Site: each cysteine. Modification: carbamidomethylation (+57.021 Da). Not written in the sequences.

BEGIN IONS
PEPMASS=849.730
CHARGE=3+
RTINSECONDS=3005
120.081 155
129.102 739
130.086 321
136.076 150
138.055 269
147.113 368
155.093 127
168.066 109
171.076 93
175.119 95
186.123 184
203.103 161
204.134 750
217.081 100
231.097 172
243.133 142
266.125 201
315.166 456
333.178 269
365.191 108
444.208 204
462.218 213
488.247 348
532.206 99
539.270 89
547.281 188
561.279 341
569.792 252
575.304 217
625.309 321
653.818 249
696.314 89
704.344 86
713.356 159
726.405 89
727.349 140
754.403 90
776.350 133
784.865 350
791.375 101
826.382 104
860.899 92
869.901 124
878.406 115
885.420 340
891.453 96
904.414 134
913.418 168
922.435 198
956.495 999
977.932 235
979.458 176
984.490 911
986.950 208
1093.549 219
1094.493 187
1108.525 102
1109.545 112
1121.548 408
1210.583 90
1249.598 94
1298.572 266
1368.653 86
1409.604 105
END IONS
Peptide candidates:
  TETRPGWGVHQGFDTSSELEEGK - secure
Chemical formula: C109H163N31O40 | Matched intensity: 81% | Backbone bonds with an ion: 18 of 22 | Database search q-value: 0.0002 | Protein: Protease complex-associated polypeptide (prcA, F7ITJ4) | Residues: 373-395 | Observed mass: 2546.168 Da
Annotated peaks: [(147.113, "y1"), (204.134, "y2"), (333.178, "y3"), (462.218, "y4"), (575.304, "y5"), (704.344, "y6"), (791.375, "y7"), (878.406, "y8"), (979.458, "y9"), (1094.493, "y10"), (1298.572, "y12"), (1108.525, "y20++"), (231.097, "b2"), (488.247, "b4"), (885.420, "b8"), (984.490, "b9"), (1121.548, "b10"), (561.279, "b10++"), (1249.598, "b11"), (625.309, "b11++"), (653.818, "b12++"), (727.349, "b13++"), (784.865, "b14++"), (986.950, "b18++"), (129.102, "y1-H2O"), (130.086, "y1-NH3"), (186.123, "y2-H2O"), (315.166, "y3-H2O"), (444.208, "y4-H2O"), (1409.604, "y13-NH3"), (776.350, "b14-NH3++"), (826.382, "b15-H2O++"), (869.901, "b16-H2O++"), (913.418, "b17-H2O++"), (977.932, "b18-H2O++"), (203.103, "a2"), (956.495, "a9"), (1093.549, "a10"), (217.081, "internal-DT"), (243.133, "internal-EL"), (266.125, "internal-HQ"), (365.191, "internal-VHQ"), (120.081, "immonium F")]

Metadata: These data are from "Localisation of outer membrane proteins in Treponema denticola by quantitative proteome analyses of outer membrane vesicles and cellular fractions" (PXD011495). In terms of species, the sample is from Treponema denticola ATCC 35405. Sample details: strain: ATCC 35405. Cleaved with trypsin. The peptides were measured on Q Exactive.